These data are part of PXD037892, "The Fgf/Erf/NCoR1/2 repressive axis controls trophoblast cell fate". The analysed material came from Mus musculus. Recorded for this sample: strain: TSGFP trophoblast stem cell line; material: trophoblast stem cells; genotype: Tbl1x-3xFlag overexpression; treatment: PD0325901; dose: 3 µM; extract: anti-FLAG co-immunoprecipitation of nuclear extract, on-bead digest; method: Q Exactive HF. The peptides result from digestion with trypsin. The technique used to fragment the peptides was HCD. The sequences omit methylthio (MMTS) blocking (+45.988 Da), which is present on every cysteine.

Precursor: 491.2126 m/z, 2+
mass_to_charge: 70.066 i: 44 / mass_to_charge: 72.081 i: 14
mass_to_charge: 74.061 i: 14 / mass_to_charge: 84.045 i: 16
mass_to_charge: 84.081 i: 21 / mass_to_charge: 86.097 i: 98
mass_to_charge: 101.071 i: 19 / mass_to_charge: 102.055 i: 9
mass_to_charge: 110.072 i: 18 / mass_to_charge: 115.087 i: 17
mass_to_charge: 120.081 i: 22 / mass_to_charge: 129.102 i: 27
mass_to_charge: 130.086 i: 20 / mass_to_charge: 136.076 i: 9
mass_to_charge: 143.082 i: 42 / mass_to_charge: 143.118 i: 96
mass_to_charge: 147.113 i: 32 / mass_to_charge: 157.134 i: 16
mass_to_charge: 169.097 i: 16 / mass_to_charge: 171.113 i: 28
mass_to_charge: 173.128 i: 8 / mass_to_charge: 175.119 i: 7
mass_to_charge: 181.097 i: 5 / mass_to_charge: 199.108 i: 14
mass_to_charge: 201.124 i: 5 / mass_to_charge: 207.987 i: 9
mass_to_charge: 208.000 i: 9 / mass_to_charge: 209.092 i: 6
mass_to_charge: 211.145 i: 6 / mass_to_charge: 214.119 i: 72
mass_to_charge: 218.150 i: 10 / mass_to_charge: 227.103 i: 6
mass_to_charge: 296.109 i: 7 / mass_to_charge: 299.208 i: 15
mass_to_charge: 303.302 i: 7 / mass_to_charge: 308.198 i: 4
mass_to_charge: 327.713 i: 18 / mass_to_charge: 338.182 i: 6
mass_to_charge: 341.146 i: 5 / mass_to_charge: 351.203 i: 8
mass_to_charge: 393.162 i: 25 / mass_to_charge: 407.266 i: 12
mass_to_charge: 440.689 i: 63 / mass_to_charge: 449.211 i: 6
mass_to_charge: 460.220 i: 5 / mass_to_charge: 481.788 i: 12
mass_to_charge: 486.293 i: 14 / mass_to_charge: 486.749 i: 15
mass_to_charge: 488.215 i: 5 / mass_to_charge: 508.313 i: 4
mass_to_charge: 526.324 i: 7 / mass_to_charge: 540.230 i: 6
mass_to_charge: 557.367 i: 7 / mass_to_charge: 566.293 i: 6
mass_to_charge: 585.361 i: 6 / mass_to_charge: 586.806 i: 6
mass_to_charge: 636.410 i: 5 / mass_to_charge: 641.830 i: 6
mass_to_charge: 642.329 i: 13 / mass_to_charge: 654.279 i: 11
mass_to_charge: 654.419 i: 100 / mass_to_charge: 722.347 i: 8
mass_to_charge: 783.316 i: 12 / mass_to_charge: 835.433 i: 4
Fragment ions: y1+ (147.113) | y2+ (296.109) | y3+ (393.162) | y4+ (540.230) | y5+ (654.279) | y6+ (783.316) | y7++ (440.689) | b2+ (199.108) | y1-H2O+ (129.102) | y1-NH3+ (130.086) | b2-H2O+ (181.097) | a1+ (74.061) | a2+ (171.113) | PEN internal (341.146) | PENF internal (488.215) | imm(P) (70.066) | imm(E-H2O) (84.045) | imm(K-NH3) (84.081) | imm(E) (102.055) | imm(F) (120.081)
Candidates, best first:
1. TPENFPCK [near certain]
Modifications: only the fixed ones; Matched intensity: 33%; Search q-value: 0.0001; From protein: Plasminogen (Plg, P20918); Location: 310-317; Species: Mus musculus; Measured neutral mass: 980.411 Da; Residues whose order the peaks leave open: none